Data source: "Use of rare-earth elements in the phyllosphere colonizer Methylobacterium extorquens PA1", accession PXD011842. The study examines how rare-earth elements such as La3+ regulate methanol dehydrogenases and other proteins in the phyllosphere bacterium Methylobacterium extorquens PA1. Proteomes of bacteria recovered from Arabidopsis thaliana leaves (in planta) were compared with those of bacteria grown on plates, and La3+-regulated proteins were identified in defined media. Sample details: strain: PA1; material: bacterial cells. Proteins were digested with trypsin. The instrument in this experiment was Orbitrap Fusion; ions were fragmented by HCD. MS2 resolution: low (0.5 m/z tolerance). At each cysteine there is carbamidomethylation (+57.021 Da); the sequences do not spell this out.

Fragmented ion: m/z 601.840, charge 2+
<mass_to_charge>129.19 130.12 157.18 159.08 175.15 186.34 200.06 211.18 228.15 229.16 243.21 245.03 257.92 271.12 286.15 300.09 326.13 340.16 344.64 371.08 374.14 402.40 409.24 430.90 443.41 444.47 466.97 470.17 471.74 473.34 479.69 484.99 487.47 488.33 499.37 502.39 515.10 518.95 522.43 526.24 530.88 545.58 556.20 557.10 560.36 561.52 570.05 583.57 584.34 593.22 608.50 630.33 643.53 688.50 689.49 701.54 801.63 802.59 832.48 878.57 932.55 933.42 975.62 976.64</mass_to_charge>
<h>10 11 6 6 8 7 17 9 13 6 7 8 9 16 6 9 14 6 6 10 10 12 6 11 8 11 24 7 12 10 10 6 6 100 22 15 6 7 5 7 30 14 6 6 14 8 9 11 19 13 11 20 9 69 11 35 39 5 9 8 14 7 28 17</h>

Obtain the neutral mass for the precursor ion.
Mass (neutral) 1201.665 Da, computed as (m/z − 1.00728) × 2.

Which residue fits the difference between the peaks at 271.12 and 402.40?
Measured gap 131.28 versus residue mass 131.04: a match to methionine (M).

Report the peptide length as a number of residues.
13 amino acid residues.

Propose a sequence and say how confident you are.
AAGAMLSGAVAKR [0.99]

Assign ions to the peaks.
157.18 y1-H2O, 175.15 y1, 200.06 b3, 243.21 a4, 271.12 b4, 286.15 y2-NH3, 374.14 y3 or a5, 402.40 b5, 466.97 y9++, 473.34 y4, 502.39 y10++, 530.88 y11++, 584.34 b7-H2O or y6-NH3, 593.22 precursor-H2O++, 688.50 y7, 689.49 y7 iso1, 801.63 y8, 802.59 y8 iso1, 932.55 y9, 933.42 y9 iso1